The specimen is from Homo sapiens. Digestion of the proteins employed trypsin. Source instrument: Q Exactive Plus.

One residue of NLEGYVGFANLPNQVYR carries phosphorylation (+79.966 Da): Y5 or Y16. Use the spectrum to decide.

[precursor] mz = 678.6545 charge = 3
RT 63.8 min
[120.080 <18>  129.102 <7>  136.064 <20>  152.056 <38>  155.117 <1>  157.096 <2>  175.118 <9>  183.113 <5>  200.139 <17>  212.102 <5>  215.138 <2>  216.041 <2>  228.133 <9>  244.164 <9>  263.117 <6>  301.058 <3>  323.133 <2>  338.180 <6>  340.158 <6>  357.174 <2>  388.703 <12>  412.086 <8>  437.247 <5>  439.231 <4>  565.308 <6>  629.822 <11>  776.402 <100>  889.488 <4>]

The modification is placed on Y5, which gives NLEGY(+79.97)VGFANLPNQVYR. There is a fit between y6++ at 388.703, y4 at 565.308 and y6 at 776.402 and Y5, and none between y6++ at 388.703, y4 at 565.308 and y6 at 776.402 and Y16.

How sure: very strong
Fragment annotation: 175.118 -> y1; 338.180 -> y2; 437.247 -> y3; 565.308 -> y4; 776.402 -> y6; 388.703 -> y6++; 889.488 -> y7; 228.133 -> b2; 357.174 -> b3; 200.139 -> a2; 129.102 -> internal-VG-CO; 157.096 -> internal-VG; 212.102 -> internal-PN; 301.058 -> internal-GY(+79.97); 340.158 -> internal-PNQ; 439.231 -> internal-NLPN; 120.080 -> immonium F; 216.041 -> immonium Y(ph)